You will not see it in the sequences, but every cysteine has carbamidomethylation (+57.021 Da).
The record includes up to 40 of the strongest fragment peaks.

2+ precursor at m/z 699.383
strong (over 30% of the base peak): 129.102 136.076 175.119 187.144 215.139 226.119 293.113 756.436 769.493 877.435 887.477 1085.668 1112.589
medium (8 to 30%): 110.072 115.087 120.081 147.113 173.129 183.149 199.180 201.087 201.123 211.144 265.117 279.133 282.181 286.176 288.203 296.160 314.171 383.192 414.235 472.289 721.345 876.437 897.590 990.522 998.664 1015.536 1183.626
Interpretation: TIAPQMGNLPLSR (secure, 99%)
Modified residues: none | Matched intensity: 32% | Measured neutral mass: 1396.751 Da
Peak annotations:
m/z 175.119: y_1
m/z 187.144: a_2
m/z 215.139: b_2
m/z 282.181: int. IAP
m/z 286.176: b_3
m/z 472.289: y_4
m/z 756.436: y_7
m/z 887.477: y_8
m/z 1015.536: y_9
m/z 1112.589: y_10
m/z 1183.626: y_11

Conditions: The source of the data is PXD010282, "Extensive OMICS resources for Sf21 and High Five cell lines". The study covers Spodoptera frugiperda and Trichoplusia ni. Conditions of this sample: strain: Sf21; material: cells; extract: tryptic peptides, high pH reversed-phase prefractionated; method: MaxQuant Andromeda peak list, HCD FTMS. Cleavage enzyme: trypsin. Fragment peaks have been charge-reduced to 1+ wherever their charge could be determined.